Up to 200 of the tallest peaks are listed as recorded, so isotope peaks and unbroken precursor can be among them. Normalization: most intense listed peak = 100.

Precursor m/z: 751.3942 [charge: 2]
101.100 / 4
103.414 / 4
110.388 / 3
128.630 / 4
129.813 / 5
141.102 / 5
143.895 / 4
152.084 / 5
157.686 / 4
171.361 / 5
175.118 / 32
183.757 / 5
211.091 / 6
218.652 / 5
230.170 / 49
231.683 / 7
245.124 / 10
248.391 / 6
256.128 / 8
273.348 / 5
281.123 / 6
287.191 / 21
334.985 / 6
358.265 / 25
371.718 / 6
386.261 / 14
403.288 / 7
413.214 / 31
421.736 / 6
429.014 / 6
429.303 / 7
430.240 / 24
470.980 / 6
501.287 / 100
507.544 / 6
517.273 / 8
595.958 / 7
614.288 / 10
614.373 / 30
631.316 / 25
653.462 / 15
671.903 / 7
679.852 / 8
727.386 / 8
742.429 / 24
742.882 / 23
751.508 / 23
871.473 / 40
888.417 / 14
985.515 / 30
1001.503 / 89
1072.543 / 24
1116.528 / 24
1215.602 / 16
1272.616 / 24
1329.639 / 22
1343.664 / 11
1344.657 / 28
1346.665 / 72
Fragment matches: 175.118 y1 +R, 430.240 y4 +PAS, 517.273 y5 +S, 631.316 y6 +N, 888.417 y8 +QE, 1001.503 y9 +L, 1116.528 y10 +D, 1215.602 y11 +V, 287.191 b1 +[TMT6plex]-G, 386.261 b2 +V, 501.287 b3 +D, 614.373 b4 +L, 742.429 b5 +Q, 871.473 b6 +E, 985.515 b7 +N, 1072.543 b8 +S, 245.124 y2-NH3, 413.214 y4-NH3, 614.288 y6-NH3, 358.265 a2, 742.882 precursor-NH3^2+, 256.128 internal SPA, 230.170 tag ion
Candidate: [TMT6plex]-GVDLQENSPASR
P(correct): 99%
Modified residues: a TMT 6/10/11-plex tag on the N-terminus | Monoisotopic mass: 1500.7735 Da | Precursor error: +0.2 ppm | Source protein: Ras-related protein Rab-5C (RAB5C, P51147) | Position in protein: 199-210 | Protein's organism: Canis lupus | Precursor neutral mass: 1500.774 Da

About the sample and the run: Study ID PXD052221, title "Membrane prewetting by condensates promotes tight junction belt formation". The origin of the sample is Canis lupus familiaris. Conditions of this sample: strain: MDCK-II. The digesting enzyme was trypsin. Spectra from Orbitrap Fusion Lumos.